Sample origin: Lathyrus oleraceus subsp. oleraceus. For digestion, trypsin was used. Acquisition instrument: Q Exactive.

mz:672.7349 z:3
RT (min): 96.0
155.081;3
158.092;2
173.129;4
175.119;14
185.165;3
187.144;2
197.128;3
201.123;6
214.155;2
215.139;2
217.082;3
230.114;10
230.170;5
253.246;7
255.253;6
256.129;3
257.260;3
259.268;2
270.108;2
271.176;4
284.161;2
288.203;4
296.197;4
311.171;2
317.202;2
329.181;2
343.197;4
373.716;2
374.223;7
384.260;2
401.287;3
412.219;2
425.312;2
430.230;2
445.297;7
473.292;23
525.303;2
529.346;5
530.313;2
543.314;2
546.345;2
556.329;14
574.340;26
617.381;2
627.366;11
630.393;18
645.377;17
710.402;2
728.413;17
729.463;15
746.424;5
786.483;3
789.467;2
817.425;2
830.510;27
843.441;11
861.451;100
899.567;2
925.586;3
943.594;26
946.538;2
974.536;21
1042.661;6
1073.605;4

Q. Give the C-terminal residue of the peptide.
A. The residue is arginine (R).

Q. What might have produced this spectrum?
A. (tmt)-SGVTATDLVLTVTQILR
Probability correct: 99%
Lower-ranked matches: none

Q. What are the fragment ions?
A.
158.092,y1-NH3
173.129,int(VT-CO)
175.119,y1
187.144,int(LT-CO)
197.128,int(LT-H2O)
201.123,int(VT)
215.139,int(LT)
217.082,int(TD)
230.114,int(TQ)
230.170,tag ion
271.176,y2-NH3
288.203,y2
311.171,int(VTQ-H2O)
317.202,b1
329.181,int(VTQ)
343.197,int(TQI)
374.223,b2
384.260,y3-NH3
401.287,y3
430.230,int(TVTQ)
445.297,a3
473.292,b3
529.346,y4
546.345,a4
556.329,b4-H2O
574.340,b4
617.381,a5
627.366,b5-H2O
630.393,y5
645.377,b5
728.413,b6-H2O
729.463,y6
746.424,b6
830.510,y7
843.441,b7-H2O
861.451,b7
925.586,y8-H2O
943.594,y8
946.538,a8
974.536,b8
1042.661,y9
1073.605,b9

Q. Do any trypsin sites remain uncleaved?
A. No.

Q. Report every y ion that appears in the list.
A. y1, y2, y3, y4, y5, y6, y7, y8 and y9.

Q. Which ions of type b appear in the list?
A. b1, b2, b3, b4, b5, b6, b7, b8 and b9.

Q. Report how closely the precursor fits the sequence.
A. Using the theoretical m/z of 672.7349, one obtains an error of 0.0 ppm.